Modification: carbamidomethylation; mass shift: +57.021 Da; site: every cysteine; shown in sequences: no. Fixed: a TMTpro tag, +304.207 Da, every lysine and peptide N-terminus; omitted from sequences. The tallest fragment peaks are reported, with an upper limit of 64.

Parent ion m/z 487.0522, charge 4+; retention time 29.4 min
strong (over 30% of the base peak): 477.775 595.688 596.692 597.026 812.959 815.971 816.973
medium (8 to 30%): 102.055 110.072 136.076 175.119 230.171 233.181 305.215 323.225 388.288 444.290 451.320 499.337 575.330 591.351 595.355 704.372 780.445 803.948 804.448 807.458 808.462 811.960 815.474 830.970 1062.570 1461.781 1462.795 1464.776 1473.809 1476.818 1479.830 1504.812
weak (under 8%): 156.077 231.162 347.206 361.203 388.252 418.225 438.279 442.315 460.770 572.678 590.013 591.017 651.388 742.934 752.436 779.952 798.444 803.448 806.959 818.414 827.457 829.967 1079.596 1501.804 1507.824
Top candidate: RMENLNKK (prob. 0.90)
Mods: only the fixed ones
Monoisotopic mass: 1944.1760 Da
Error: +1.9 ppm
Matched intensity: 13%
Bond coverage: 6 of 7
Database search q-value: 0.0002
Organism: Influenza A
Precursor neutral mass: 1944.180 Da
Peak assignments: 451.320 (y1), 305.215 (whole tag), 499.337 (y3^2+), 575.330 (b2-NH3), 704.372 (b3-NH3), 102.055 (Imm-E), 1062.570 (b6), 361.203 (b3^2+), 818.414 (b4-NH3), 231.162 (b1^2+), 442.315 (y2^2+), 418.225 (b4^2+)

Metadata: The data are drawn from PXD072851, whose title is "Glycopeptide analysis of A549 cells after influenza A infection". Recorded for this sample: organism: Homo sapiens; influenza A virus; strain: A549; material: cells; fraction: F14. The protein sample was treated with trypsin for digestion. Fragmented by HCD.